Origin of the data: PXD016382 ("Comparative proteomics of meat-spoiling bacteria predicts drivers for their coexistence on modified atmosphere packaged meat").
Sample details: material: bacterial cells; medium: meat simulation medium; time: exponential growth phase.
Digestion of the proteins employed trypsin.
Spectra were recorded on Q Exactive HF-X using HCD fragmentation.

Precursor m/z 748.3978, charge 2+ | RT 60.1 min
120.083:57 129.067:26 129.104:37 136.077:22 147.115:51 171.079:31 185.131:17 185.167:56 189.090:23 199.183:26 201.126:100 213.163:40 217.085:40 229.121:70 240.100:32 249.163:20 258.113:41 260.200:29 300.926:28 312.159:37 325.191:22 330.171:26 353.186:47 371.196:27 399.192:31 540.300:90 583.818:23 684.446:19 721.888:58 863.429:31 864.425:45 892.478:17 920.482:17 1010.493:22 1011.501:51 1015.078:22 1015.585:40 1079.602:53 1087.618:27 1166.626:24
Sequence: DLTSPDM[Oxidation]LAYLLK 0.85
Molecular formula: C67H110N14O22S | Mass error: +11.4 ppm | Cleavages seen: 5 of 12 | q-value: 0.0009 | Order taken from the database: D1-L2, P5-L11
Fragment annotation:
m/z 147.115: y1
m/z 260.200: y2
m/z 1079.602: y9
m/z 540.300: y9²⁺
m/z 1166.626: y10
m/z 583.818: y10²⁺
m/z 229.121: b2
m/z 330.171: b3
m/z 129.104: y1-H2O
m/z 312.159: b3-H2O
m/z 399.192: b4-H2O
m/z 201.126: a2
m/z 136.077: imm(Y)